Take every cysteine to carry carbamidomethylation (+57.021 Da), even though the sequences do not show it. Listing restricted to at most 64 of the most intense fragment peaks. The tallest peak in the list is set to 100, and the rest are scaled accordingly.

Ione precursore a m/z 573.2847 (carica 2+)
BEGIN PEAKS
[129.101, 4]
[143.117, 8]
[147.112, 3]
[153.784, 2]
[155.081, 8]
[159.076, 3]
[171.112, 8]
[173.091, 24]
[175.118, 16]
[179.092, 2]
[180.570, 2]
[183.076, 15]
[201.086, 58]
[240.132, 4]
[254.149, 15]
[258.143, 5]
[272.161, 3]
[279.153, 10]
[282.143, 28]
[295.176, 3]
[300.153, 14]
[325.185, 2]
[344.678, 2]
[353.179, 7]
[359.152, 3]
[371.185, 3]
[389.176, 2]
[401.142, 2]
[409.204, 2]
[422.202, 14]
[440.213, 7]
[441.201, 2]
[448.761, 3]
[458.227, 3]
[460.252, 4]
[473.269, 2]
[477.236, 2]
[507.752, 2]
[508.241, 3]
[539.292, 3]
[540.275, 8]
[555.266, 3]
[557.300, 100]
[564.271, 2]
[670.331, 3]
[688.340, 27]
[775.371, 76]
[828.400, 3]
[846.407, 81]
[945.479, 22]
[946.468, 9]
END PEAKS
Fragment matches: {"y5": 557.300, "y8": 846.407, "y7": 775.371, "b2": 201.086, "b3-H2O": 282.143, "y6": 688.340, "a2": 173.091, "y9": 945.479, "y1": 175.118, "b2-H2O": 183.076, "int(PGV)": 254.149, "b3": 300.153, "y5^2+": 279.153, "int(AV-CO)": 143.117, "y5-NH3": 540.275, "int(AV)": 171.112, "int(PG)": 155.081, "b4-H2O": 353.179, "b5-H2O": 440.213, "int(VAS)": 258.143, "y4": 460.252, "int(VAS-H2O)": 240.132, "b5": 458.227, "int(AS)": 159.076, "a3": 272.161, "y8-H2O": 828.400, "y6-H2O": 670.331, "b4": 371.185, "y5-H2O": 539.292, "y6^2+": 344.678, "precursor-H2O^2+": 564.271}
Potential peptides: {"EAVASMPGVER": "secure"}
Modifications: none
Theoretical neutral mass: 1144.5547 Da
Precursor mass error: +0.2 ppm
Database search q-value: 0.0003
Measured neutral mass: 1144.555 Da
Order taken from the database: E1-A2, G8-E10

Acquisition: The protease used was trypsin. Peptides were fragmented with HCD and the spectra were recorded on Orbitrap Exploris 480.